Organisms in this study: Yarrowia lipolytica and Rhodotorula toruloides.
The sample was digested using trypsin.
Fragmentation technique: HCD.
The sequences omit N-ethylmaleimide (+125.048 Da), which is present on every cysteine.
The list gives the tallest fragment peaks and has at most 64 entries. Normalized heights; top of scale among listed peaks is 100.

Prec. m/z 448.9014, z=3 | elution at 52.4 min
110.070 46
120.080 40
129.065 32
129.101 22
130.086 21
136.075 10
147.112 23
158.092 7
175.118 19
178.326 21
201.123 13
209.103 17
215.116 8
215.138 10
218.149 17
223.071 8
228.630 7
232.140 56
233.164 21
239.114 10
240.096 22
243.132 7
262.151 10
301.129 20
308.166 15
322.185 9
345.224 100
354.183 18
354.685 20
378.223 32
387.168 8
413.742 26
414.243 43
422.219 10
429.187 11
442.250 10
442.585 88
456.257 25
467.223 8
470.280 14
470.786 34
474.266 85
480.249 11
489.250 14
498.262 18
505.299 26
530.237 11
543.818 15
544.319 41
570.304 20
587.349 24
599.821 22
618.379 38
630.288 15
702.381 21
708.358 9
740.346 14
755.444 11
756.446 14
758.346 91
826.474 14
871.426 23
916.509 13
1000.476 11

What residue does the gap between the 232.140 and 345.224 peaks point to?
Between the peaks lies a gap of 113.084, matching leucine or isoleucine (L/I), for which the residue mass is 113.084.

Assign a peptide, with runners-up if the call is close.
GAYHTLDLEIGR
Chance of being right: 99%

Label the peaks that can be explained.
m/z 175.118: y1
m/z 232.140: y2
m/z 345.224: y3
m/z 474.266: y4
m/z 587.349: y5
m/z 702.381: y6
m/z 916.509: y8
m/z 129.065: b2
m/z 429.187: b4
m/z 530.237: b5
m/z 758.346: b7
m/z 871.426: b8
m/z 1000.476: b9
m/z 158.092: y1-NH3
m/z 215.116: y2-NH3
m/z 456.257: y4-H2O
m/z 228.630: y4-H2O 2+
m/z 215.138: internal-TL
m/z 239.114: internal-HT
m/z 243.132: internal-LE
m/z 301.129: internal-YH
m/z 467.223: internal-HTLD
m/z 110.070: immonium H
m/z 136.075: immonium Y
Probably co-isolated: QQFIAHLSSLAK (3+), giving y1 147.112, y2 218.149, y5 505.299, y6 618.379, y7 755.444, y8 826.474